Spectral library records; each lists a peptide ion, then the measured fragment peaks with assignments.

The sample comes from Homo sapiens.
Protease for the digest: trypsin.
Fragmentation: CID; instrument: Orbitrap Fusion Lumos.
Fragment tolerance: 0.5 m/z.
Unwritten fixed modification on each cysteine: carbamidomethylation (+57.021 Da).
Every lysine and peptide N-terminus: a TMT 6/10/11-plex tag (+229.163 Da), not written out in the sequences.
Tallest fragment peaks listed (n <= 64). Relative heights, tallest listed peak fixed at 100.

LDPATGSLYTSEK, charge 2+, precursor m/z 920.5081
343.39 4
376.40 7
458.26 63 b2
459.24 23 b2 iso1
505.45 3
592.32 7 y3
593.40 2 y3 iso1
692.41 2
693.37 6 y4
694.38 3 y4 iso1
702.35 2
727.34 3 b5
728.24 3
738.40 3
763.00 4
765.98 3
830.52 2
842.12 4
844.00 3
856.48 6 y5
857.52 6
859.42 10
860.29 3
864.02 2
867.23 3
871.22 5
872.51 3
877.44 23
878.32 4
881.42 3
889.00 4
889.90 4
898.99 19
899.88 9
901.68 3
902.90 8
903.64 4
912.07 14
940.68 4
969.55 2 y6
984.47 2 b8
985.57 4
986.48 3
1018.85 3
1056.56 3 y7
1057.62 4
1113.55 5 y8
1114.60 10
1148.72 7
1214.67 4 y9
1215.68 5
1365.69 7 y11-NH3
1382.76 38 y11
1383.72 100
1384.82 12
1385.92 3
1465.77 8
1497.72 2 y12
1498.75 9
1611.85 3
1682.85 5
1684.02 5
1684.90 4
1686.92 6
P(correct): 0.99

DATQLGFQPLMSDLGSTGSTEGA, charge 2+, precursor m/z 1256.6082
517.35 4 b3
622.24 6 y7
645.31 16 b4
646.32 4 b4 iso1
758.40 21 b5
759.48 13
766.37 8 y9
815.51 6 b6
816.46 6
879.41 5 y10
962.51 38 b7
963.55 22 b7 iso1
994.47 3 y11
995.45 4
1081.46 19 y12
1082.46 14 y12 iso1
1090.58 100 b8
1091.57 84 b8 iso1
1092.45 9
1098.34 4
1101.73 5
1147.79 3
1166.02 9
1175.20 14
1184.10 6
1203.59 6
1212.55 17 y13
1213.49 11 y13 iso1
1230.22 6
1239.16 11
1277.75 4
1300.72 12 b10
1301.78 14
1386.62 5
1387.59 6
1404.62 10 y15-H2O
1405.63 9 y15-H2O iso1
1422.63 46 y15
1423.65 61
1424.60 10
1425.64 3
1431.68 17 b11
1432.72 27
1434.05 4
1518.67 4 b12
1519.76 10
1550.68 11 y16
1551.72 24
1552.78 4
1633.82 3 b13
1634.81 8
1698.74 3
1746.82 5 b14
1747.86 22
1754.75 5 y18
1755.74 16
1756.64 3
1804.02 3 b15
1804.86 6
1867.94 3 y19
1868.86 7
1891.86 9
1993.03 9
1996.76 4
P(correct): 0.99

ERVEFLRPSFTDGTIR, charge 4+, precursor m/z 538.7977
174.95 5
359.07 4 b1
372.20 12 b4++ or y3-NH3
376.27 3
387.29 5
408.19 4
428.11 6
442.61 3
446.34 38 y4
447.30 3 y4 iso1
461.60 4
483.79 7
488.34 5
490.55 11
498.21 4
501.66 3
517.67 4
521.35 4
525.46 10
526.27 5
527.79 19
529.74 18
531.18 8
531.86 7
534.26 7
559.29 5
561.27 8 y5
569.79 100 b12+++
571.00 8
571.92 14
580.24 4
588.68 5
597.33 4 b3-NH3
598.85 8
607.41 9
608.02 3
613.25 9
616.47 15
622.29 31 b14+++
631.96 4 y11++
644.59 4
654.08 4
654.97 6
660.24 10 b15+++
662.35 7 y6
663.51 12 b9-H2O++
665.78 17
666.79 22
671.52 3
705.48 16 y12++
726.46 4
737.50 10
760.97 8 y13-H2O++
801.48 5
819.46 6 y14++
911.40 3
919.48 7
920.45 5
922.47 6
923.86 13
924.48 3
932.96 7 b14++
948.69 4
993.45 6 y9
P(correct): 0.99

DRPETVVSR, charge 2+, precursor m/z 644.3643
230.12 2
345.25 9 b1
442.81 2
450.33 2
455.28 2
459.27 11
463.28 2
463.88 5
472.28 47 y8++
473.09 5
499.70 2
501.34 11 b2
513.72 6
521.15 2
529.73 2
543.52 3
548.33 3
555.20 2
557.06 9
561.30 14 y5
564.32 34
565.36 6
566.33 19
567.30 3
577.48 2
587.24 2
594.77 2
595.98 5
598.36 2 b3
599.93 3
601.41 2
605.30 6
608.25 3
609.46 2
612.43 4
613.48 9
614.35 46
615.04 2
616.33 2
620.35 2
622.46 13
623.44 15
626.46 21
627.45 9
629.37 3
634.32 2
635.71 100 parent-H2O++
636.60 4
637.99 2
710.25 2
727.35 15 b4
769.47 2 y7-H2O
787.46 27 y7
788.31 3 y7 iso1
925.47 3 y8-H2O
926.61 2
943.58 8 y8
1026.58 3 b7
1085.60 3 a8
1095.66 6 b8-H2O
1113.62 7 b8
1114.60 2 b8 iso1
1130.67 3
1131.61 4
P(correct): 0.99

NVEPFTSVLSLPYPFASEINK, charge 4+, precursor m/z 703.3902
261.09 3
376.29 9 y1
459.48 3
484.89 16
490.33 41 y2
491.30 7 y2 iso1
493.88 11
543.46 100
544.50 5
552.53 37 b8++
559.19 4
567.77 70 y8++
568.42 36
572.28 8 b3
576.30 6
577.35 3
603.43 18 y3
604.39 4 y3 iso1
609.03 53 b9++
634.59 6
643.55 91 b10-H2O++
645.32 5
649.50 5 y9++
652.49 28 b10++
658.87 2
663.35 4
664.83 3
680.50 3
689.20 26 y10-H2O++ or y10-NH3++
690.00 10
694.38 3
697.83 4 y10++
709.08 14 b11++
730.97 5
732.48 6 y4
754.42 18 y11++
755.05 16
774.38 10
775.16 4
789.14 4
792.33 10
793.31 4
798.23 45 y12++
816.42 3 b5
819.49 12 y5
845.80 2
854.71 42 y13++
855.55 6
890.44 5 y6
905.45 21
906.44 10
917.48 4 b6
986.54 10 b7-H2O
987.63 4 b7-H2O iso1
996.76 4 b16++
1004.58 5 b7
1019.53 5 y7-H2O
1103.63 5 b8
1104.75 4
1105.58 3
1134.62 9 y8
1135.62 5 y8 iso1
1285.68 5 b10-H2O
1286.73 3
P(correct): 0.99